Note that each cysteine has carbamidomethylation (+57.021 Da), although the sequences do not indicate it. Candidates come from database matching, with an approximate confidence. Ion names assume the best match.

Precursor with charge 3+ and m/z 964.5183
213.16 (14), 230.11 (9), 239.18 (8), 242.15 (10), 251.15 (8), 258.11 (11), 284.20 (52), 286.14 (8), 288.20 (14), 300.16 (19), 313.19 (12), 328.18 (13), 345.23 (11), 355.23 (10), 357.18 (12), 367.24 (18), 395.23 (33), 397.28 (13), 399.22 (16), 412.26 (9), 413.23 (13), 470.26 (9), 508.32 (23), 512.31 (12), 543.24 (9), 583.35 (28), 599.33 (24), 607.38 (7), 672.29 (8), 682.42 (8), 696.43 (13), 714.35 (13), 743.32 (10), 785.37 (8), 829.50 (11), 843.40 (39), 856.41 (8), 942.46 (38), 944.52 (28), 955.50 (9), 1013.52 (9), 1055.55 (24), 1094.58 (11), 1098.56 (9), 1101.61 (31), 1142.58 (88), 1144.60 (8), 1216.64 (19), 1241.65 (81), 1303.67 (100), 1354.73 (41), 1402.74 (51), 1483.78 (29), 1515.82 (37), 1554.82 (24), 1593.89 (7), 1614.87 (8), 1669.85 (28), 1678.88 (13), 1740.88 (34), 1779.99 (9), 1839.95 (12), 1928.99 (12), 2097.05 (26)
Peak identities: 413.23 -> y3+; 599.33 -> y5+; 714.35 -> y6+; 843.40 -> y7+; 942.46 -> y8+; 1055.55 -> y9+; 1142.58 -> y10+; 1241.65 -> y11+; 1354.73 -> y12+; 1483.78 -> y13+; 1554.82 -> y14+; 1669.85 -> y15+; 1740.88 -> y16+; 1839.95 -> y17+; 1013.52 -> y19++; 2097.05 -> y20+; 1098.56 -> y21++; 284.20 -> b3+; 397.28 -> b4+; 583.35 -> b6+; 696.43 -> b7+; 213.16 -> int LV; 258.11 -> int AGE; 286.14 -> int GEV; 300.16 -> int LAD; 357.18 -> int VAGE; 399.22 -> int VLAD
Plausible peptides:
1) ALVLADLVAGEVADAEIVSLVEDSVTHR (prob. 99%)
PTMs: none
Chemical formula: C126H211N33O44
Mass error: +1.5 ppm
Intensity explained: 54%
Cleavages seen: 20 of 27
Source protein: Uncharacterized protein (SRIMR7_16155, A0ABY3Z161)
Protein positions: 12-39
Organism: Streptomyces rimosus
Observed mass: 2890.533 Da
Residues whose order the peaks leave open: A1-V3, A5-D6, G10-E11, S24-V25, T26-R28

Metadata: The sample material stems from Streptomyces rimosus subsp. rimosus. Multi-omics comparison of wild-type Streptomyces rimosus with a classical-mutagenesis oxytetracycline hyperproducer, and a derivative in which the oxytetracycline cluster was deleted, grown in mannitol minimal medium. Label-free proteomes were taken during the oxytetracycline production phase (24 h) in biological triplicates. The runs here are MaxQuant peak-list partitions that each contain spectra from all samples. Sample details: material: cells. The proteins were cleaved with trypsin. Measured on Q Exactive HF. Note that fragments of known charge are reported as if singly charged.